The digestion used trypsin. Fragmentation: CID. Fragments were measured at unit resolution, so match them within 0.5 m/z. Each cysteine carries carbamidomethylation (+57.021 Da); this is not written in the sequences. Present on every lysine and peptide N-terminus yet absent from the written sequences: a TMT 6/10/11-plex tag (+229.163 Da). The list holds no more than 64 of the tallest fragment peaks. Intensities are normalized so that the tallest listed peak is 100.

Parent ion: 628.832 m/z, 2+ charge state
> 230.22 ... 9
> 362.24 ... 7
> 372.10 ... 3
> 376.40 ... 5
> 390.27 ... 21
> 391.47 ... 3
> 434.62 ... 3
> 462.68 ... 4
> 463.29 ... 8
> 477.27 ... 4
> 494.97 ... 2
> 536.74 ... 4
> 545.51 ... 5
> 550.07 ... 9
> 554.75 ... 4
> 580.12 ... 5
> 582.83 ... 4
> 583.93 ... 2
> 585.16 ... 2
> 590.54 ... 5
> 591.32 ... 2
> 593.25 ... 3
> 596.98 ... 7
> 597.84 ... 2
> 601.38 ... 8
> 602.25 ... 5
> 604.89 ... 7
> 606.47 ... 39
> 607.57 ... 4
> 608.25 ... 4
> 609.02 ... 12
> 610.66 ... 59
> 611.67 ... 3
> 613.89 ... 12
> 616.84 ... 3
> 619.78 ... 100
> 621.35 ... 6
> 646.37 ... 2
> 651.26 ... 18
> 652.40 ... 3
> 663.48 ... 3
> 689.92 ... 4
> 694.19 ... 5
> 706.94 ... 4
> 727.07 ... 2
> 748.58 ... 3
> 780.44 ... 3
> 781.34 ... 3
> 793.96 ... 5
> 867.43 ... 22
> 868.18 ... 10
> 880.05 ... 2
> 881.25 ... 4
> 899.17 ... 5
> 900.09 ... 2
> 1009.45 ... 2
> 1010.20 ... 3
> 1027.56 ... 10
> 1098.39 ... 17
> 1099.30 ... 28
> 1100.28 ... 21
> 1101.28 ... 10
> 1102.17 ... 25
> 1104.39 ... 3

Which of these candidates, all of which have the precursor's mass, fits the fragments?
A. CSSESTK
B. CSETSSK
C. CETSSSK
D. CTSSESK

Candidate B: CSETSSK. Compare the matched b and y ions: 7 for A, 13 for B, 9 for C and 7 for D.

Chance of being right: 0.99
Labelled peaks: 376.40 (y1 +K); 463.29 (y2 +S); 550.07 (y3 +S); 651.26 (y4 +T); 780.44 (y5 +E); 867.43 (y6 +S); 390.27 (b1 +C); 477.27 (b2 +S); 606.47 (b3 +E); 881.25 (b6 +TSS); 362.24 (a1); 619.78 (precursor-H2O^2); 391.47 (b1 isotope); 607.57 (b3 isotope); 652.40 (y4 isotope)